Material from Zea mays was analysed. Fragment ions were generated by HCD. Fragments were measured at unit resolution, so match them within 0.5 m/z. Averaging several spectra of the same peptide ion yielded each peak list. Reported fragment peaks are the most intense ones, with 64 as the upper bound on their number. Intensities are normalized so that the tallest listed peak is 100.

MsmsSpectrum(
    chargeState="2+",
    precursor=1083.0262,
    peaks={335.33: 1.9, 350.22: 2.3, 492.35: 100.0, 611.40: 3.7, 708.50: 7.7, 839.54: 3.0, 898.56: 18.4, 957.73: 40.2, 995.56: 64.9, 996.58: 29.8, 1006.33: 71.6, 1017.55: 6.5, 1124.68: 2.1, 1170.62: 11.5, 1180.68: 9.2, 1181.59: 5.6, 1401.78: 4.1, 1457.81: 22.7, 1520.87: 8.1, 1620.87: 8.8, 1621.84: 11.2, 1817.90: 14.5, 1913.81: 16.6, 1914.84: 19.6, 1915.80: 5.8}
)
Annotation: y4 (492.35) | b7 (708.50) | y8 (898.56) | y18²⁺ (957.73) | y9 (995.56) | y9 M+1 (996.58) | y19²⁺ (1006.33) | b12 (1170.62) | y11 (1180.68) | y11 M+1 (1181.59) | y14 (1457.81) | y15 (1620.87)
Best candidate: GPPPPVYGGYGQPPPPDPYGR
Confidence: good
PTMs: none; Bond coverage: 8 of 20; Residues the ladder does not order: G1-P2, P4-V6, G8-Y10, G11-Q12, P14-D17, P18-R21